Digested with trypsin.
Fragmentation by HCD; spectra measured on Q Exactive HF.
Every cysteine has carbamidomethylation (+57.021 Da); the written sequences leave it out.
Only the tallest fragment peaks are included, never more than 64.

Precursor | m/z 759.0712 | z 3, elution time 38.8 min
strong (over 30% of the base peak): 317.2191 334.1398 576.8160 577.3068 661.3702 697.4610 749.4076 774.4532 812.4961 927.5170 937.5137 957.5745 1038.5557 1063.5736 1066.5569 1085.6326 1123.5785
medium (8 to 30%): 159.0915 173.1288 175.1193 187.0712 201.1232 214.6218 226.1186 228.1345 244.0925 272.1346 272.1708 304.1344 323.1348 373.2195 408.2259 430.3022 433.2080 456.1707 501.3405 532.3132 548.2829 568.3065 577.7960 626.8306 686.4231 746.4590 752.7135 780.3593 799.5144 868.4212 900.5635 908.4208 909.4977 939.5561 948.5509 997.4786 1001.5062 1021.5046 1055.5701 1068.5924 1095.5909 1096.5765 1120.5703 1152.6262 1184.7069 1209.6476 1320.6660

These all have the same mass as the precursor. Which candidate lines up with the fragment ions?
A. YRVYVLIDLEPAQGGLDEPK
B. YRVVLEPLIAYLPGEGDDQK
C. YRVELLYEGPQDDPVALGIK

Pick C, YRVELLYEGPQDDPVALGIK. Matched b and y ions per candidate: 0 for A, 0 for B and 15 for C.

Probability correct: 99%
Peak assignments: 187.0712 [int(EG)], 226.1186 [int(PQ)], 244.0925 [int(QD)], 317.2191 [y3], 430.3022 [y4], 456.1707 [int(PQDD)], 501.3405 [y5], 548.2829 [b4], 568.3065 [y11-17^2], 576.8160 [y11^2], 661.3702 [b5], 697.4610 [y7], 746.4590 [a6], 774.4532 [b6], 909.4977 [y9-18], 927.5170 [y9], 937.5137 [b7], 1038.5557 [y10-17], 1055.5701 [y10], 1066.5569 [b8], 1095.5909 [a9], 1123.5785 [b9], 1152.6262 [y11], 1209.6476 [y12]